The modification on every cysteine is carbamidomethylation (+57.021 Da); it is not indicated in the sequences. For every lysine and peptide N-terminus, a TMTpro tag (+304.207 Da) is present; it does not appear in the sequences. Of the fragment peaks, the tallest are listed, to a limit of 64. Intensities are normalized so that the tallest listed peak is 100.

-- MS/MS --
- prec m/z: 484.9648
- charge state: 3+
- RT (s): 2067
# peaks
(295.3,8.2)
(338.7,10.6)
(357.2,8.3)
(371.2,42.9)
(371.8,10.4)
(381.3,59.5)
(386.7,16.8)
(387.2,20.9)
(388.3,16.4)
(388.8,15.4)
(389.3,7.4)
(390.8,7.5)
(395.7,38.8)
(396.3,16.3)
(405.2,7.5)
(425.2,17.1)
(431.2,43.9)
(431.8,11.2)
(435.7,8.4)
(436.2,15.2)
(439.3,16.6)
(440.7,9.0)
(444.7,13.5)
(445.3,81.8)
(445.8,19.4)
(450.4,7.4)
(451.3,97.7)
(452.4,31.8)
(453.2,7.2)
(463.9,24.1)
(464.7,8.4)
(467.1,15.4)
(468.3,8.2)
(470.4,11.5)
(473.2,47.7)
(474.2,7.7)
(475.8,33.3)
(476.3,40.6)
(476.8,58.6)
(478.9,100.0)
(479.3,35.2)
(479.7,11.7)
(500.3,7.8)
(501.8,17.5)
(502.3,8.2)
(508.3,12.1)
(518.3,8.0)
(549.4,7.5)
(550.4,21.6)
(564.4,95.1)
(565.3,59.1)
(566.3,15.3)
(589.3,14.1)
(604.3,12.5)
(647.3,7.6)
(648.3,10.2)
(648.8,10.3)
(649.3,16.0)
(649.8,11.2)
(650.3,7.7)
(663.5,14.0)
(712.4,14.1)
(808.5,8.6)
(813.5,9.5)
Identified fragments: y1+ +K (451.3); y2+ +L (564.4); y3+ +V (663.5); b2+ +FH (589.3); b2++ (295.3); b3++ +S (338.7); b4++ +N (395.7); b5++ +V (445.3); a3+ (648.3); b6++ or y6++ (501.8); precursor-H2O+++ (479.3)
First choice: FHSNVLK
Est. probability: 99%
Calculated monoisotopic mass: 1451.8746 Da
Share of listed intensity explained: 29%
Bond coverage: 5 of 6
Protein match: Zinc finger BED domain-containing protein 4 (ZBED4, O75132)
Protein positions: 607-613
Taxon: Homo sapiens
Neutral mass: 1451.873 Da

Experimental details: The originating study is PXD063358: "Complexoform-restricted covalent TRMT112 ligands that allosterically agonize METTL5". In terms of species, the sample is from Homo sapiens. Sample conditions: strain: Ramos; material: cells; extract: streptavidin enrichment of probe-labelled proteins (protein-directed ABPP); method: TMT multiplex, MS3, Orbitrap; multiplexed conditions: DMSO or competitors FWG-1A, FWG-1B, FWG-2A, FWG-2B (50 µM, 3 h) followed by alkyne probes FWG-3A, FWG-3B, FWG-4A, FWG-4B (10 µM, 1 h); fraction: 10. Proteolysis: trypsin. Which fragmentation method? CID. Expect fragment mass errors of up to 0.5 m/z.